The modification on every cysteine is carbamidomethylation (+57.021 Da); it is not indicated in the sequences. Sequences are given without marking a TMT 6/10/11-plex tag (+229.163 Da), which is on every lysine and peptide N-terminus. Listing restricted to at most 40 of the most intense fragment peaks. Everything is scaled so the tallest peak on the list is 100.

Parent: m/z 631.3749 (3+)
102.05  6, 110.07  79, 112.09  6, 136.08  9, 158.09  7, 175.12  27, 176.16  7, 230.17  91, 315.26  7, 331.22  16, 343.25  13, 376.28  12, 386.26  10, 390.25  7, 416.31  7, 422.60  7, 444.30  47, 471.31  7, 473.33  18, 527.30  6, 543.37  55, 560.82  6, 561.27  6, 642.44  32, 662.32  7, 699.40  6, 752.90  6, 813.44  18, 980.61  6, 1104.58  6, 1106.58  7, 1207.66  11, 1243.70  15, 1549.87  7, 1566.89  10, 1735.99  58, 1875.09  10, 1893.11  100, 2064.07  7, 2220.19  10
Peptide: LQNNNVYTIAKR
Posterior probability: 0.90
PTMs: only the fixed ones
Elemental formula: C78[13C]8H144N22[15N]2O23
Precursor mass error: -0.9 ppm
Matched intensity: 26%
Cleavages seen: 6 of 11
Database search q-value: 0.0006
From protein: AP-2 complex subunit beta (AP2B1, P63010)
Location: 868-879
Neutral mass: 1891.103 Da
Residues whose order the peaks leave open: Y7-K11
Ions assigned:
  112.09 immonium R-NH3
  136.08 immonium Y
  158.09 y1-NH3
  175.12 y1
  230.17 cleaved tag
  315.26 a1
  343.25 b1
  471.31 b2
  699.40 b4
  813.44 b5
  980.61 y6
  1549.87 y11

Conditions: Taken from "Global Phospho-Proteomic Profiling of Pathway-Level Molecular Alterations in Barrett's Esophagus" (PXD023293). Derived from Homo sapiens. Experimental condition: material: esophageal biopsy; multiplexed: Barrett's esophagus, paired adjacent normal and non-Barrett's control biopsies. enzyme=trypsin. Spectra were acquired on Q Exactive HF-X. The software merged each recognised isotope cluster into one peak at charge 1.